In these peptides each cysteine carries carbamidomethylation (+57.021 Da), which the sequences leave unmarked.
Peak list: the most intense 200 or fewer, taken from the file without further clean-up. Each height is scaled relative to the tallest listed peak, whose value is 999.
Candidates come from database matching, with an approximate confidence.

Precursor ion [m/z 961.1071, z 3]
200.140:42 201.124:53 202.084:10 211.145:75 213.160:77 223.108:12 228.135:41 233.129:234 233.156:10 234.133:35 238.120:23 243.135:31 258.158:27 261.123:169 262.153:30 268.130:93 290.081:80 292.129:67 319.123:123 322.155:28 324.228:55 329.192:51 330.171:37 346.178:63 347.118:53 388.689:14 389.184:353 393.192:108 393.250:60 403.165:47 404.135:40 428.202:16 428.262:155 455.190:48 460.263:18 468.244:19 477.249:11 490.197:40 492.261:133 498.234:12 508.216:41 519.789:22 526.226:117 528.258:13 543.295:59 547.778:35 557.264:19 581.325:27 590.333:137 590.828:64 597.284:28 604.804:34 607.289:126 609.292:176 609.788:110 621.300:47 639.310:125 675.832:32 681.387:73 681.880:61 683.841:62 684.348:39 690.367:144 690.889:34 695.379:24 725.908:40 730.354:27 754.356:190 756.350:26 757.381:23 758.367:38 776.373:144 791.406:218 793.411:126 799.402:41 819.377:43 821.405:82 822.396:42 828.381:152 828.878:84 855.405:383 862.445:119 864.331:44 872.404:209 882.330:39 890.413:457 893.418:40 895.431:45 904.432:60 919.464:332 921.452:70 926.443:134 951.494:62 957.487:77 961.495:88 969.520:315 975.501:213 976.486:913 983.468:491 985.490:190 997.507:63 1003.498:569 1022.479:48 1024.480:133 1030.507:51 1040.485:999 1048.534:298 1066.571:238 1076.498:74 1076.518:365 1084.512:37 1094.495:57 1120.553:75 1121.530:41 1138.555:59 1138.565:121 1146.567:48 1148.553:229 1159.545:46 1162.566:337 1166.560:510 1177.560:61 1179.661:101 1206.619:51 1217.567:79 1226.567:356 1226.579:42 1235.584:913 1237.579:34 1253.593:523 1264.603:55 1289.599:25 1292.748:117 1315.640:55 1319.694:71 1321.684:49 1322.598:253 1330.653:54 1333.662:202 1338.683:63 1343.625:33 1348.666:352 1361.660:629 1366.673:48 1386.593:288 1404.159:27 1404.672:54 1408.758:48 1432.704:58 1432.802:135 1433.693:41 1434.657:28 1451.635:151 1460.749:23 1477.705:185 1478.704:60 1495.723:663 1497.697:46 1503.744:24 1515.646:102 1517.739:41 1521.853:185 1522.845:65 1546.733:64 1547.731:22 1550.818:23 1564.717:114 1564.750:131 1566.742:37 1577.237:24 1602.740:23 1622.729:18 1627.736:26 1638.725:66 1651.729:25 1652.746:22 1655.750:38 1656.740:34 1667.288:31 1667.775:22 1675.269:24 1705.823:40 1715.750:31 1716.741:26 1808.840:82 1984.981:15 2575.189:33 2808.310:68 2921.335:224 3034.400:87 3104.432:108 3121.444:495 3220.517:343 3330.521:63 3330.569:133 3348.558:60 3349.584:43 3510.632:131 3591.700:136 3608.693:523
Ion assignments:
y2: 322.155
y3: 393.192
y4: 492.261
y5: 607.289
y6: 754.356
y7: 855.405
y7^2+: 428.202
y8: 926.443
y9: 983.468
y10: 1040.485
y11: 1226.567
y12: 1386.593
y13: 1515.646
y15: 1715.750
b4: 455.190
b5: 526.226
b6: 639.310
b7: 776.373
b7^2+: 388.689
b8: 890.413
b9: 1003.498
b10: 1166.560
b11: 1253.593
b12: 1366.673
b12^2+: 683.841
b13: 1495.723
b14: 1655.750
b14^2+: 828.381
y2-64: 258.158
y3-64: 329.192
y4-64: 428.262
y4-17^2+: 238.120
y7-64: 791.406
y8-64: 862.445
y9-64: 919.464
y10-64: 976.486
y10-18: 1022.479
y11-64: 1162.566
y12-64: 1322.598
y13-64: 1451.635
y14-64: 1564.717
b5-18: 508.216
b6-18: 621.300
b7-18: 758.367
b8-18: 872.404
b9-18: 985.490
b10-18: 1148.553
b11-18: 1235.584
b12-18: 1348.666
b13-18: 1477.705
b14-17: 1638.725
b14-18^2+: 819.377
a5: 498.234
a9: 975.501
a10: 1138.565
a12: 1338.683
int(NL-28): 200.140
int(SL): 201.124
int(NL): 228.135
int(LE): 243.135
int(EC): 290.081
int(CW-28): 319.123
int(CW): 347.118
int(LEC): 403.165
int(SLEC): 490.197
int(HNLY): 528.258
b12^2+ M+1: 684.348
b14^2+ M+1: 828.878
b13-18 M+1: 1478.704
b14 M+1: 1656.740
y15 M+1: 1716.741
Suggested sequence: ETSHALHNLYSLECWGGATFDVAM(+15.99)R
Probability correct: 99%
Competing matches: none in contention
Calculated mass: 2880.2959 Da | Error: +1.2 ppm | Explained intensity: 55% | Bonds covered: 20 of 24 | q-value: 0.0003 | Source protein: Pyruvate carboxylase (SMACR_05967, A0A8S8ZUM7) | Location: 566-590 | Taxon: Sordaria macrospora

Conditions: The sample material stems from Sordaria macrospora. The digest was prepared with trypsin. Spectrometer: Q Exactive HF. The peak lists were processed by MaxQuant, which moves fragments of known charge to their 1+ m/z.